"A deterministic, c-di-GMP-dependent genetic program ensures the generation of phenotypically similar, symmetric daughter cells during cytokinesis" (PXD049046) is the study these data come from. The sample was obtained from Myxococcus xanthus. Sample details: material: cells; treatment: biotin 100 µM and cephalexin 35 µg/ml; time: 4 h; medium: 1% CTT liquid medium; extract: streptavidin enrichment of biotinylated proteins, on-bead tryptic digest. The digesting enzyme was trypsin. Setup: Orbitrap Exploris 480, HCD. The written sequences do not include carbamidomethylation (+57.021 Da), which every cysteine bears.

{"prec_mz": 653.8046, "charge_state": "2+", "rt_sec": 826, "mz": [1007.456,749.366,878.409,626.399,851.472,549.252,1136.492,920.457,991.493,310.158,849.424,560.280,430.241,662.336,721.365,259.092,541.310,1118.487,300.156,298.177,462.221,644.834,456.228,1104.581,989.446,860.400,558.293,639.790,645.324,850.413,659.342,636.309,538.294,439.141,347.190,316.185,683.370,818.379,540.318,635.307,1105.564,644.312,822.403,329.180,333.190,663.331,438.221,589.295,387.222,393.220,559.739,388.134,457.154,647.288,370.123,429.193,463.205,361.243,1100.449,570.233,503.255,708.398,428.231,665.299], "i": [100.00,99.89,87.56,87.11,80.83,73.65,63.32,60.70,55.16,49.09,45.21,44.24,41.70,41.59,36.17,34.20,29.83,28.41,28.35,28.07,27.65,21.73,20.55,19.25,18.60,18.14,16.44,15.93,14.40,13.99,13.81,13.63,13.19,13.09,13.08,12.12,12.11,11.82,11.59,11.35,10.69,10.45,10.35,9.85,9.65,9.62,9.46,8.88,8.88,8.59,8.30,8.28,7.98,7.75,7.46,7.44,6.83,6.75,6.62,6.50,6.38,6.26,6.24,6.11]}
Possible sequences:
* GLEEESLSDEAK 99%
Mass error: +0.8 ppm | Explained intensity: 40% | Backbone bonds with an ion: 8 of 11 | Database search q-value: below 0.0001 | Protein match: Zinc chelation protein SecC (BHS09_27775, A0AAE6G3W0) | Organism: Myxococcus xanthus | Residues the ladder does not order: G1-L2, E10-K12
Interpreted peaks: 1007.456 is y9, 749.366 is y7, 878.409 is y8, 549.252 is y5, 1136.492 is y10, 662.336 is y6, 1118.487 is y10-H2O, 300.156 is b3, 462.221 is y4, 989.446 is y9-H2O, 860.400 is y8-H2O, 347.190 is y3, 329.180 is y3-H2O, 559.739 is y10-H2O^2, 388.134 is internal-EEE, 370.123 is internal-EEE-H2O, 429.193 is b4